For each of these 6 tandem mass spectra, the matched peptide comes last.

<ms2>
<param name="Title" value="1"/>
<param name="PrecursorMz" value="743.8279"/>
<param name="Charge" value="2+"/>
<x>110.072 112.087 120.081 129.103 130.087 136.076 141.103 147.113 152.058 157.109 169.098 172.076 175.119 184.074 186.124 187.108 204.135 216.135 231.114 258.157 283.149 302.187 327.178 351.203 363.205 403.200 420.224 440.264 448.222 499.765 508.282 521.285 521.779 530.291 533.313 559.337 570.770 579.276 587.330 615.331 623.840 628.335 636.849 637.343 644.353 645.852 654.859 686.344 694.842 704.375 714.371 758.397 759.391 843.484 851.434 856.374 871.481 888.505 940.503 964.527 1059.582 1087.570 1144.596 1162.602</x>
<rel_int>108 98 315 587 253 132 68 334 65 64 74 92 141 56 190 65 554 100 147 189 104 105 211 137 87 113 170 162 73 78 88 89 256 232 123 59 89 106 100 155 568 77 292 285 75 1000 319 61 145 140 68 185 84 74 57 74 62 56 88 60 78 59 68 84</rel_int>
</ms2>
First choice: RTS(ph)LFGNLS(ph)FGK (95%)
Modified residues: phosphorylation on S3 and phosphorylation on S9
Monoisotopic mass: 1485.6418 Da
Precursor error: -0.4 ppm
Matched intensity: 41%
Peak identities: 112.087 is immonium R-NH3; 120.081 is immonium F; 129.103 is y1-H2O; 130.087 is y1-NH3; 147.113 is y1; 186.124 is y2-H2O; 187.108 is y2-NH3; 204.135 is y2; 258.157 is b2; 327.178 is b3-H3PO4; 351.203 is y3; 420.224 is y4-H3PO4; 440.264 is b4-H3PO4; 533.313 is y5-H3PO4; 587.330 is b5-H3PO4; 644.353 is b6-H3PO4; 694.842 is parent-H3PO4++; 704.375 is y7-H3PO4; 758.397 is b7-H3PO4; 856.374 is b7; 871.481 is b8-H3PO4; 964.527 is y9-H3PO4

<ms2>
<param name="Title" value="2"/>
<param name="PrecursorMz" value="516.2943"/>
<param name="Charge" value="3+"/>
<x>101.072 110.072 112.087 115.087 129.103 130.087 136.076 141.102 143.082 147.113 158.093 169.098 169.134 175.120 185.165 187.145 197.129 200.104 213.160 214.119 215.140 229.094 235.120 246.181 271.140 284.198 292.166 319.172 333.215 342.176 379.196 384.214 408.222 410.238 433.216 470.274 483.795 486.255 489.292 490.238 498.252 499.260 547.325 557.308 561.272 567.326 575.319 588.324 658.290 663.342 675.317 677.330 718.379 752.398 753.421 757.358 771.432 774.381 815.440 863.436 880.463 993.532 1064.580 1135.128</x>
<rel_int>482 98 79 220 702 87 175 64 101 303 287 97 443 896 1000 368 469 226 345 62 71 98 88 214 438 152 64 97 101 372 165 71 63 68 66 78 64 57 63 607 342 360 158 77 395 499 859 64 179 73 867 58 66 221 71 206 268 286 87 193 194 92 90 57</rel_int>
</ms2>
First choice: VIAAQAIQANPHSVK (99%)
Modified residues: none
Monoisotopic mass: 1545.8627 Da
Precursor error: -1.1 ppm
Matched intensity: 37%
Peak identities: 101.072 is immonium Q; 110.072 is immonium H; 129.103 is y1-H2O; 130.087 is y1-NH3; 147.113 is y1; 185.165 is a2; 213.160 is b2; 246.181 is y2; 271.140 is int AAQ; 284.198 is b3; 333.215 is y3; 342.176 is int AAQA; 470.274 is y4; 567.326 is y5; 752.398 is y7; 863.436 is y8-NH3; 880.463 is y8; 993.532 is y9; 1064.580 is y10

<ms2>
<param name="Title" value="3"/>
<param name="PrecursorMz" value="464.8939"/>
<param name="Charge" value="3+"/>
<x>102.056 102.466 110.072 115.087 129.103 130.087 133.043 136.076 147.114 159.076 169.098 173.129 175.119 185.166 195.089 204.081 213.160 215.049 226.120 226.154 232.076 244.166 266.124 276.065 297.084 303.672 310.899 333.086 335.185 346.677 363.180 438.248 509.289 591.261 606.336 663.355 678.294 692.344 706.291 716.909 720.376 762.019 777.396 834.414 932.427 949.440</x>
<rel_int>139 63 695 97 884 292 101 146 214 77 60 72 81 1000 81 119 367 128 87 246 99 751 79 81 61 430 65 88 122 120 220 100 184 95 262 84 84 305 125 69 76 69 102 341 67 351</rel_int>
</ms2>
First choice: IVAC(cam)DGGGGPAGHPK (99%)
Modified residues: carbamidomethylation on C4
Monoisotopic mass: 1391.6616 Da
Precursor error: -1.2 ppm
Matched intensity: 80%
Peak identities: 110.072 is immonium H; 129.103 is y1-H2O; 130.087 is y1-NH3; 133.043 is immonium C(cam); 147.114 is y1; 169.098 is int PA; 185.166 is a2; 195.089 is int GH; 204.081 is int AC(cam)-CO; 213.160 is b2; 226.120 is int GPA; 226.154 is y2-H2O; 232.076 is int AC(cam); 244.166 is y2; 266.124 is int AGH; 276.065 is int C(cam)D; 303.672 is y6++; 333.086 is int C(cam)DG; 363.180 is int PAGH; 438.248 is y4; 509.289 is y5; 606.336 is y6; 663.355 is y7; 720.376 is y8; 777.396 is y9; 834.414 is y10; 932.427 is y11-NH3; 949.440 is y11

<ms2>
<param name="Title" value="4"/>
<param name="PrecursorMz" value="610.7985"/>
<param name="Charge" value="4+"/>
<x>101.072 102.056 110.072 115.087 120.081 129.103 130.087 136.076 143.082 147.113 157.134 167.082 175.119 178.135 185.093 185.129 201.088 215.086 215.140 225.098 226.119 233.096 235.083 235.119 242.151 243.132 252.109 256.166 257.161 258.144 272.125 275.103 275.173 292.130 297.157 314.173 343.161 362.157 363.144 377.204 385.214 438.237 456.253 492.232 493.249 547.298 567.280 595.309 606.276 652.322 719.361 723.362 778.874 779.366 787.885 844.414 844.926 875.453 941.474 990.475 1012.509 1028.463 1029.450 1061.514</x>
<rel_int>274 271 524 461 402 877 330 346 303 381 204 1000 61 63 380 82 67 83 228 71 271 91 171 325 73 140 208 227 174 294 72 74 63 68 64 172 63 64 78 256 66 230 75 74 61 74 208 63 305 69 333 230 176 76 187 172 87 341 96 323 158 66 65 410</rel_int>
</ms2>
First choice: EMLQNHPSKPHLANFEEYQK (90%)
Modified residues: none
Monoisotopic mass: 2439.1641 Da
Precursor error: +0.3 ppm
Matched intensity: 35%
Peak identities: 101.072 is immonium Q; 102.056 is a1; 110.072 is immonium H; 120.081 is immonium F; 129.103 is y1-H2O; 130.087 is y1-NH3; 136.076 is immonium Y; 147.113 is y1; 233.096 is a2; 257.161 is y2-H2O; 258.144 is y2-NH3; 275.173 is y2; 438.237 is y3; 547.298 is int PSKPH; 567.280 is y4; 1028.463 is y8

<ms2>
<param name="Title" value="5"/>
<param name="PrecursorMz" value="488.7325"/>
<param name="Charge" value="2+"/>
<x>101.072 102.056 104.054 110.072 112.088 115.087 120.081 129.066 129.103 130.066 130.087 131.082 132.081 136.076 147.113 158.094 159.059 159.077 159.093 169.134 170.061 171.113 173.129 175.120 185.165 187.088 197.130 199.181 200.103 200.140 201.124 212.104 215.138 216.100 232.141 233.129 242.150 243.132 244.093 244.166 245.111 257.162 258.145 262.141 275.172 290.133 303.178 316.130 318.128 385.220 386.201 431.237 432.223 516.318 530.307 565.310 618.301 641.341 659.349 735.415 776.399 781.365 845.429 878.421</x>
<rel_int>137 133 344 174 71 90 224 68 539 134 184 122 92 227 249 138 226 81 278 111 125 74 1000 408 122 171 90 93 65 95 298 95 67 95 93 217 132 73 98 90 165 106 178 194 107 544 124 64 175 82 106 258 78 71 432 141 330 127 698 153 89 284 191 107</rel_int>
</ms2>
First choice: MWEVAQGR (90%)
Modified residues: none
Monoisotopic mass: 975.4596 Da
Precursor error: -9.4 ppm
Matched intensity: 34%
Peak identities: 101.072 is immonium Q; 102.056 is immonium E; 104.054 is immonium M; 112.088 is immonium R-NH3; 158.094 is y1-NH3; 159.093 is immonium W; 175.120 is y1; 232.141 is y2; 290.133 is a2; 318.128 is b2; 431.237 is y4; 530.307 is y5; 641.341 is y6-H2O; 659.349 is y6; 845.429 is y7

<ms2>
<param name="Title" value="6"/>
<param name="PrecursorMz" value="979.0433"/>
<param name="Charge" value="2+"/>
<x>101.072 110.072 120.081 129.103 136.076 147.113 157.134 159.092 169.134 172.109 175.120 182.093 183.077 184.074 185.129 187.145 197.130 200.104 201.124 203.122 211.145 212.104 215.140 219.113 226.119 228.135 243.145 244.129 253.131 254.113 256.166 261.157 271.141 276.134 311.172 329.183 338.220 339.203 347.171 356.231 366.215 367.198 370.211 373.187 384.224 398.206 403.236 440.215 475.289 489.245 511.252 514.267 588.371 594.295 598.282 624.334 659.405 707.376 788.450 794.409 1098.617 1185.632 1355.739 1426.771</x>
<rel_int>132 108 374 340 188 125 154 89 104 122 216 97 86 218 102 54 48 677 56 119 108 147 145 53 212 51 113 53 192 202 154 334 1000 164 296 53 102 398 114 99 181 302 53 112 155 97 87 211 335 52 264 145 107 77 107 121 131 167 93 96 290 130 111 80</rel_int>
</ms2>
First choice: QAAIFAGLSPNVEAITINK (99%)
Modified residues: none
Monoisotopic mass: 1956.0680 Da
Precursor error: +2.1 ppm
Matched intensity: 76%
Peak identities: 101.072 is a1; 120.081 is immonium F; 129.103 is y1-H2O; 147.113 is y1; 157.134 is int AI-CO; 172.109 is a2; 182.093 is b2-H2O; 183.077 is b2-NH3; 185.129 is int AI; 187.145 is int IT-CO; 197.130 is int IT-H2O; 200.104 is b2; 201.124 is int LS; 212.104 is int PN; 215.140 is int IT; 219.113 is int FA; 228.135 is int IN; 243.145 is a3; 244.129 is y2-NH3; 253.131 is b3-H2O; 254.113 is b3-NH3; 256.166 is int AAI; 261.157 is y2; 271.141 is b3; 276.134 is int FAG; 311.172 is int PNV; 329.183 is int TIN; 356.231 is y3-H2O; 366.215 is b4-H2O; 367.198 is b4-NH3; 384.224 is b4; 398.206 is int SPNV; 403.236 is int AAIF; 440.215 is int PNVE; 475.289 is y4; 511.252 is int PNVEA; 514.267 is b5-NH3; 588.371 is y5; 624.334 is int PNVEAI; 659.405 is y6; 788.450 is y7; 1098.617 is y10; 1185.632 is y11; 1355.739 is y13; 1426.771 is y14

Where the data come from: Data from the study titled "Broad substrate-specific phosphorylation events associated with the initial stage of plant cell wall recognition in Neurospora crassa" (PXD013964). The sample analysed here came from Neurospora crassa. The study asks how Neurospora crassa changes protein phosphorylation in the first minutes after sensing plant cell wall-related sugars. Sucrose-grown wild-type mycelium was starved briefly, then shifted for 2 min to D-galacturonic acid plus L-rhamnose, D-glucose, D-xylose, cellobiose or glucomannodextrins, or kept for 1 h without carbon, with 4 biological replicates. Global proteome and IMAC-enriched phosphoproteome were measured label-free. Digested with trypsin. Measurements were performed with Q Exactive as the instrument.